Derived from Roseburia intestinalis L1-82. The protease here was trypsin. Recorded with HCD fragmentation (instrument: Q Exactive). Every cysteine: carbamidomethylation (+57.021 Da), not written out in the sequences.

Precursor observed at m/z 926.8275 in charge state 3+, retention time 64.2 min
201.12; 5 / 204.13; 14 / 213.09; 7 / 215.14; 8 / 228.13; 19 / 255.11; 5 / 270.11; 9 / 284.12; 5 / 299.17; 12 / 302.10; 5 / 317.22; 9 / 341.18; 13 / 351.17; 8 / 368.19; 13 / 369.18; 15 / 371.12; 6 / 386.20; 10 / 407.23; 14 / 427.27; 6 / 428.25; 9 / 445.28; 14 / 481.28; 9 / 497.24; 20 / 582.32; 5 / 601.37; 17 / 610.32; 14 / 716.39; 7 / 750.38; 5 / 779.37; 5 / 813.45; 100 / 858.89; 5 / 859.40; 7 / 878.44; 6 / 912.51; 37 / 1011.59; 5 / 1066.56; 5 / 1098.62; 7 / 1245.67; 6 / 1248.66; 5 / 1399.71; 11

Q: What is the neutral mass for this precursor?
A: Using (m/z − 1.00728) × 3, the mass is 2777.461 Da.

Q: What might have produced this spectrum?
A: LNASIYSFGLVTIGEDSVVPDGVQIGK (confidence 0.99)

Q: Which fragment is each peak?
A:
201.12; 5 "int SI" / 204.13; 14 "y2" / 213.09; 7 "int PD" / 215.14; 8 "int TI" / 228.13; 19 "b2" / 255.11; 5 "?" / 270.11; 9 "int PDG" / 284.12; 5 "?" / 299.17; 12 "b3" / 302.10; 5 "int GED" / 317.22; 9 "y3" / 341.18; 13 "?" / 351.17; 8 "?" / 368.19; 13 "b4-H2O" / 369.18; 15 "b4-NH3" / 371.12; 6 "?" / 386.20; 10 "b4" / 407.23; 14 "y8++" / 427.27; 6 "y4-H2O" / 428.25; 9 "y4-NH3" / 445.28; 14 "y4" / 481.28; 9 "b5-H2O" / 497.24; 20 "int PDGVQ" / 582.32; 5 "?" / 601.37; 17 "y6" / 610.32; 14 "int PDGVQI" / 716.39; 7 "y7" / 750.38; 5 "?" / 779.37; 5 "?" / 813.45; 100 "y8" / 858.89; 5 "?" / 859.40; 7 "?" / 878.44; 6 "b8-H2O" / 912.51; 37 "y9" / 1011.59; 5 "y10" / 1066.56; 5 "b10" / 1098.62; 7 "y11" / 1245.67; 6 "?" / 1248.66; 5 "b12-H2O" / 1399.71; 11 "y14"

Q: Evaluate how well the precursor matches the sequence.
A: By calculation the m/z is 926.8235, which means an error of +4.3 ppm.